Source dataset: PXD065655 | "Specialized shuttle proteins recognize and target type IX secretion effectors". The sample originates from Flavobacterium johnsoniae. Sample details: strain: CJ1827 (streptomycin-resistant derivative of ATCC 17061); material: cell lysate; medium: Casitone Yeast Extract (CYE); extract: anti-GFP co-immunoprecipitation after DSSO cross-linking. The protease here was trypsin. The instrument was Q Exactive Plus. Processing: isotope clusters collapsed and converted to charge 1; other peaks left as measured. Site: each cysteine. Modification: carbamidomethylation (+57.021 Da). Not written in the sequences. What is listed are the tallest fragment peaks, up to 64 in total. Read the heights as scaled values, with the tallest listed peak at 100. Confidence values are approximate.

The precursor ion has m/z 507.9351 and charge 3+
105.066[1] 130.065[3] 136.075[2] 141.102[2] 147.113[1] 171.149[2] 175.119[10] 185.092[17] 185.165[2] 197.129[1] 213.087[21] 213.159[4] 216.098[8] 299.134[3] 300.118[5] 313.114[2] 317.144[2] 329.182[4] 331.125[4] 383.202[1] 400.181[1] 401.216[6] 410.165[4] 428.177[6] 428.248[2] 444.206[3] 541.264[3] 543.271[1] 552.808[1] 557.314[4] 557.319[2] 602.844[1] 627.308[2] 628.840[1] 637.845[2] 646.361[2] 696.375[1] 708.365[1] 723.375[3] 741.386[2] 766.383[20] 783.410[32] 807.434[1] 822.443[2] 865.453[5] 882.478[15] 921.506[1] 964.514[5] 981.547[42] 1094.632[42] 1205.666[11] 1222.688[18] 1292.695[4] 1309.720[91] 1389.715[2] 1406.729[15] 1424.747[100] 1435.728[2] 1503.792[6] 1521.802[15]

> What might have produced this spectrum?
PDSQIVVPERPER (90%)

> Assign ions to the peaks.
* 175.119 = y1
* 401.216 = y3
* 557.314 = y4
* 783.410 = y6
* 882.478 = y7
* 981.547 = y8
* 1094.632 = y9
* 1222.688 = y10
* 1309.720 = y11
* 1424.747 = y12
* 213.087 = b2
* 300.118 = b3
* 428.177 = b4
* 541.264 = b5
* 383.202 = y3-H2O
* 766.383 = y6-NH3
* 865.453 = y7-NH3
* 964.514 = y8-NH3
* 1205.666 = y10-NH3
* 602.844 = y10-H2O(2+)
* 1292.695 = y11-NH3
* 646.361 = y11-H2O(2+)
* 1406.729 = y12-H2O
* 410.165 = b4-H2O
* 185.092 = a2
* 400.181 = a4
* 1521.802 = parent
* 185.165 = internal IV-CO
* 197.129 = internal VP
* 213.159 = internal IV
* 216.098 = internal SQ
* 313.114 = internal DSQ-H2O
* 329.182 = internal SQI
* 331.125 = internal DSQ
* 428.248 = internal SQIV
* 444.206 = internal DSQI

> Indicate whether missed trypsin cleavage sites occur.
None present.

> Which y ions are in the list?
y1, y3, y4, y6, y7, y8, y9, y10, y11 and y12.

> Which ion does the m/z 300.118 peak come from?
At m/z 300.118: b3, corresponding to the first 3 residues (PDS), charge 1+.